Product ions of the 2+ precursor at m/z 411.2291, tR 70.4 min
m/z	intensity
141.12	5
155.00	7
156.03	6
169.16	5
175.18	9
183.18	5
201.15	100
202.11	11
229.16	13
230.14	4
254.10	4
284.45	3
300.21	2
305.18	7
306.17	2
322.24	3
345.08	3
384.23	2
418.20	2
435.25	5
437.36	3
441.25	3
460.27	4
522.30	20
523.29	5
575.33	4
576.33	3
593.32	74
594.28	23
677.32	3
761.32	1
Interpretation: DIASLFR, near certain, 99%
Molecular formula: C37H60N10O11 | Theoretical neutral mass: 820.4443 Da | Bond coverage: 5 of 6 | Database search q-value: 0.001 | Protein's organism: Mus musculus
Labelled peaks:
175.18: y_1+
322.24: y_2+
435.25: y_3+
522.30: y_4+
593.32: y_5+
229.16: b_2+
300.21: b_3+
305.18: y_2-NH3+
575.33: y_5-H2O+
201.15: a_2+
523.29: y_4+ isotope
594.28: y_5+ isotope

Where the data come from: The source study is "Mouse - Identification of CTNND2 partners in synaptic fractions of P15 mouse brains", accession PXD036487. The biological material was derived from Mus musculus. Experimental condition: strain: Swiss; material: brain synaptic membrane fraction; time: postnatal day 15. Digestion of the proteins employed trypsin. Instrument: Orbitrap Fusion; fragmentation: HCD. Fragment tolerance: 0.5 m/z.